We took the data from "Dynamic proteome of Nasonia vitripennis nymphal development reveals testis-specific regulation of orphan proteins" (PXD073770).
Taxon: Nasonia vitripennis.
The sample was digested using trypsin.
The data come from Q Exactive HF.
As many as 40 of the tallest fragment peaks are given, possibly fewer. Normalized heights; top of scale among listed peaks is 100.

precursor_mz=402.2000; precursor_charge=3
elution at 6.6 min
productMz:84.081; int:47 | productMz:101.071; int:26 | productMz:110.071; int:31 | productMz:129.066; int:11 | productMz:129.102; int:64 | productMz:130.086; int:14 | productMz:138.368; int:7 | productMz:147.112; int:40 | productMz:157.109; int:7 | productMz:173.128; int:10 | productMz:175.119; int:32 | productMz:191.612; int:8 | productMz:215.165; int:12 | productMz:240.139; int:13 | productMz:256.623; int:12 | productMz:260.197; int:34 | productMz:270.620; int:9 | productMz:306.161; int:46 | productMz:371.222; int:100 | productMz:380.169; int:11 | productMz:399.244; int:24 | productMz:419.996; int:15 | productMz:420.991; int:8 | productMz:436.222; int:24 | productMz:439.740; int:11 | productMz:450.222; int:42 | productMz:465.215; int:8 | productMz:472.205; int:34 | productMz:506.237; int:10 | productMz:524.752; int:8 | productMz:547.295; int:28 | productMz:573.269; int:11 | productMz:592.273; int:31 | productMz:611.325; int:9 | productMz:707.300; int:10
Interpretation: RRQEEAEMR
Posterior probability: 0.99
Mods: none
Formula: C46H81N19O17S
Calculated monoisotopic mass: 1203.5779 Da
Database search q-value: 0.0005
Neutral mass: 1203.578 Da
Peak labels:
mz,ion
175.119,y1
306.161,y2
506.237,y4
524.752,y8²⁺
157.109,b2²⁺
450.222,b7²⁺
101.071,Q immonium